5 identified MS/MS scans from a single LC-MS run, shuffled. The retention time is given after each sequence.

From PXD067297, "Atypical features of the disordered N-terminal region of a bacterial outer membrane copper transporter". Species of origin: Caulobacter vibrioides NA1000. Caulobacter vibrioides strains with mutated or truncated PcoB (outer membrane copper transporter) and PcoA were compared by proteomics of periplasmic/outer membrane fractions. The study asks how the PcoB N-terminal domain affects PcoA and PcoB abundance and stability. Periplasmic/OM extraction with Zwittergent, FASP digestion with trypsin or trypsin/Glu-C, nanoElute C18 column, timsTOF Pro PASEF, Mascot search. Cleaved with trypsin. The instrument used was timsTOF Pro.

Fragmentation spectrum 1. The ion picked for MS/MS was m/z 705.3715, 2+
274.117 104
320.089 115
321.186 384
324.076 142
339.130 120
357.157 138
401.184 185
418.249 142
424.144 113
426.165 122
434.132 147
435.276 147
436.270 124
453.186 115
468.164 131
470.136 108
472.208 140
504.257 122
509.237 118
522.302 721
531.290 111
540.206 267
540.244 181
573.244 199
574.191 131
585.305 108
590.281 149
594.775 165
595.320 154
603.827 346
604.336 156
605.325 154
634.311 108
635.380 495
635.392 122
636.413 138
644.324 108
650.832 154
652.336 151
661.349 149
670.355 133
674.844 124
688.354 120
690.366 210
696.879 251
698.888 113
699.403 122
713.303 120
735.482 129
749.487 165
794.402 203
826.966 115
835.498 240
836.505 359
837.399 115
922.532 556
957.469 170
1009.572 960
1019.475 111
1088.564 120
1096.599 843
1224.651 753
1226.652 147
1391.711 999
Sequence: ANQSSSSILSLFR
ID confidence: 99%
What each peak is:
435.276,y3
522.302,y4
635.392,y5
835.498,y7
418.249,y7^2
922.532,y8
1009.572,y9
1096.599,y10
1224.651,y11
401.184,b4
1088.564,b11
603.827,y11-H2O^2
661.349,y12-NH3^2
957.469,b10-H2O
RT: 48.3 min

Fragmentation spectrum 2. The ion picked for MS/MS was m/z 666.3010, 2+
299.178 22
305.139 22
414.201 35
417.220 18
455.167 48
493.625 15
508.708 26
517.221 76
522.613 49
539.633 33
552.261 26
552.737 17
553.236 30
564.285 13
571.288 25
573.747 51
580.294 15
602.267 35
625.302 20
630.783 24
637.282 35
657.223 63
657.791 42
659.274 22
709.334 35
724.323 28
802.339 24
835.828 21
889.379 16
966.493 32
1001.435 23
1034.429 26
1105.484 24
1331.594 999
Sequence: AGVAN[+0.9840]GHC[+57.0215]FQNR
ID confidence: 98%
What each peak is:
417.220,y3
564.285,y4
724.323,y5
517.221,y8^2
552.737,y9^2
602.267,y10^2
630.783,y11^2
414.201,b5
508.708,y8-NH3^2
657.791,p-NH3^2
1331.594,p
RT: 14.1 min

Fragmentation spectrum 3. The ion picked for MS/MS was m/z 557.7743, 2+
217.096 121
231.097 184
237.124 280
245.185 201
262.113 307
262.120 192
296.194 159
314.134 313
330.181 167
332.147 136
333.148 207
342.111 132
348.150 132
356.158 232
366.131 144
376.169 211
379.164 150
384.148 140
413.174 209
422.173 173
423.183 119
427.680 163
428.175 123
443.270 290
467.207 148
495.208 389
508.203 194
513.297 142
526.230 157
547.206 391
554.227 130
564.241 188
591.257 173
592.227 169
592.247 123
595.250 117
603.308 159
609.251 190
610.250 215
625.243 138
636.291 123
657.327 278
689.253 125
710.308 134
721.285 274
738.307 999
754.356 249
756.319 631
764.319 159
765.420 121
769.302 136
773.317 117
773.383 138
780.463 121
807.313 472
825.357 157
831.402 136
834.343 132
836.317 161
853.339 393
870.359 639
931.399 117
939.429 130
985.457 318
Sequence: TETYNFNLL
ID confidence: 98%
What each peak is:
245.185,y2
231.097,b2
332.147,b3
495.208,b4
609.251,b5
756.319,b6
870.359,b7
603.308,y5-NH3
314.134,b3-H2O
592.227,b5-NH3
738.307,b6-H2O
853.339,b7-NH3
379.164,int. TYN
508.203,int. ETYN
526.230,int. TYNF
RT: 49.4 min

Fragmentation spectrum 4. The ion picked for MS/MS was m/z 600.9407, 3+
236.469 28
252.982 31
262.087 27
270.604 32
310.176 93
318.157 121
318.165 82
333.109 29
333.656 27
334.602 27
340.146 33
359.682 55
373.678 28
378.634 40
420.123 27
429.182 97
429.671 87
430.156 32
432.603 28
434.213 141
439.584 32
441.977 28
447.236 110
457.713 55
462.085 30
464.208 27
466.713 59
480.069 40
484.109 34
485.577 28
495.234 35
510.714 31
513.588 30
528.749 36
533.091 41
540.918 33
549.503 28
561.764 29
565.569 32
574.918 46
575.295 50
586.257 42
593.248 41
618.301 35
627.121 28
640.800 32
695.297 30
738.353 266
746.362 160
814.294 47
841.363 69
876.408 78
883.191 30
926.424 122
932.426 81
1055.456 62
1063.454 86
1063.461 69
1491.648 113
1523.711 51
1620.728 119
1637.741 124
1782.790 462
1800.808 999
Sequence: YNRPSQEGMYQHYK
ID confidence: 99%
What each peak is:
310.176,y2
447.236,y3
575.295,y4
738.353,y5
926.424,y7
1055.456,y8
1523.711,y12
1637.741,y13
434.213,b3
618.301,b5
746.362,b6
373.678,b6^2
932.426,b8
466.713,b8^2
1063.461,b9
1491.648,b12
1620.728,y13-NH3
457.713,b8-H2O^2
1800.808,p
RT: 14.6 min

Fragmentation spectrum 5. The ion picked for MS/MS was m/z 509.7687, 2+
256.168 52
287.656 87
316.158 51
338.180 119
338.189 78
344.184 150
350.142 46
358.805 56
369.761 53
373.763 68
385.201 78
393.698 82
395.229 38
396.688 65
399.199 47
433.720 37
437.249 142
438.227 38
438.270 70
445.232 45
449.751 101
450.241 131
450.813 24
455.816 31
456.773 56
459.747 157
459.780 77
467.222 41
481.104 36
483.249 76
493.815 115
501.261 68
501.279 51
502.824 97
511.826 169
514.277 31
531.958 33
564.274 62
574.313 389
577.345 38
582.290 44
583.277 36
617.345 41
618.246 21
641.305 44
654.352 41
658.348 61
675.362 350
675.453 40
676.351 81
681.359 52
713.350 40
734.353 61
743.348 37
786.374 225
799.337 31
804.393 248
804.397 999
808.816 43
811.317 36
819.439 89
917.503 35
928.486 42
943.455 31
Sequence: TLETHVYR
ID confidence: 95%
What each peak is:
338.180,y2
437.249,y3
574.313,y4
287.656,y4^2
675.362,y5
804.397,y6
344.184,b3
445.232,b4
582.290,b5
681.359,b6
786.374,y6-H2O
393.698,y6-H2O^2
450.241,y7-H2O^2
564.274,b5-H2O
501.261,p-NH3^2
RT: 14.7 min